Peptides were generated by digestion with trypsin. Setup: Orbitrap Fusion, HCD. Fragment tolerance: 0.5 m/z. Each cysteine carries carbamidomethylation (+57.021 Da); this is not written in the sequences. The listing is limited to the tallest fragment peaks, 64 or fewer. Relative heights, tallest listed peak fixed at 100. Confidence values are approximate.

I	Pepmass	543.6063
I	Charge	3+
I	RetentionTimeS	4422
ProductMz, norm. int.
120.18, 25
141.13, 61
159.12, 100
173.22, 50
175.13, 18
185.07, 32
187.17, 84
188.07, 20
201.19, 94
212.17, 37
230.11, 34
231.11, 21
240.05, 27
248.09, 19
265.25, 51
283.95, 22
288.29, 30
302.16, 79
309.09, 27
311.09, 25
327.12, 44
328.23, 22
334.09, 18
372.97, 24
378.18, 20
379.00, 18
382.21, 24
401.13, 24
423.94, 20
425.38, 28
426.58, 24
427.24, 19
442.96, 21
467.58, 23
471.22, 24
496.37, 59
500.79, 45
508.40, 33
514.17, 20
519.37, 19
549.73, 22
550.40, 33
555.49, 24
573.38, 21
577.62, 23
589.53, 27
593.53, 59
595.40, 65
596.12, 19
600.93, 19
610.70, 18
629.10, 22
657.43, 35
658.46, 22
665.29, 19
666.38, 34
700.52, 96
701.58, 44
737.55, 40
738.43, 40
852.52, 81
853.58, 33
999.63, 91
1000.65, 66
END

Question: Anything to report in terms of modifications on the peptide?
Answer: The answer is no.

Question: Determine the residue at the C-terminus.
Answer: R, arginine.

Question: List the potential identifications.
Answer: ADDAASVFDAAVAHIR
Confidence: confident, 99%

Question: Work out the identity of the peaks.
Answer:
y1	175.13
y2	288.29
y3	425.38
y4	496.37
y5	595.40
y6	666.38
y7	737.55
y8	852.52
y9	999.63
y10^2	549.73
y11^2	593.53
y12^2	629.10
b2	187.17
b3	302.16
a2	159.12
y9^3 or y6^2	334.09
imm(F)	120.18
y8+i	853.58
y9+i	1000.65